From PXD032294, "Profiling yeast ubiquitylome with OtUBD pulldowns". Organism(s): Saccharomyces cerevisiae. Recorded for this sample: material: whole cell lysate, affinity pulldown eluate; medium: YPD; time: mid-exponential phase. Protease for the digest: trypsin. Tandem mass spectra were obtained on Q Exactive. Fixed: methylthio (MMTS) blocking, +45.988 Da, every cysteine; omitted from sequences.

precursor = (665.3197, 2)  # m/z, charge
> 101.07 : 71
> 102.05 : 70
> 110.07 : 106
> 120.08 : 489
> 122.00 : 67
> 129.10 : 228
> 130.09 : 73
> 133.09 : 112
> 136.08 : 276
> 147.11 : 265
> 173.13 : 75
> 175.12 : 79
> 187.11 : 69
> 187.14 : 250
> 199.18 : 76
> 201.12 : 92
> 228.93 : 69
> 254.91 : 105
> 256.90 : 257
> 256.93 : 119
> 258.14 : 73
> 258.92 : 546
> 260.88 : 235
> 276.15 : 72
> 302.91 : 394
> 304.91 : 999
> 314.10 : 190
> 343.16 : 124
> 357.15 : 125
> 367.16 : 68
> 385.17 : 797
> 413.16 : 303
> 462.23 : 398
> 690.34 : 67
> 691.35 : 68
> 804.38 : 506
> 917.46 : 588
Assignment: (-17.03)-QSDVLNDIWEK (confidence 0.99)
Calculated mass: 1328.6248 Da
Matched intensity: 45%
Bonds covered: 7 of 10
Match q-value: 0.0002
Species: Saccharomyces cerevisiae
Stretches of unproven order: Q1-D3, D7-I8
Peak assignments:
101.07 → imm(Q)
102.05 → imm(E)
129.10 → y1-H2O
130.09 → y1-NH3
147.11 → y1
258.14 → y2-H2O
276.15 → y2
314.10 → b3
343.16 → LND internal
385.17 → a4
413.16 → b4
462.23 → y3
690.34 → y5
804.38 → y6
917.46 → y7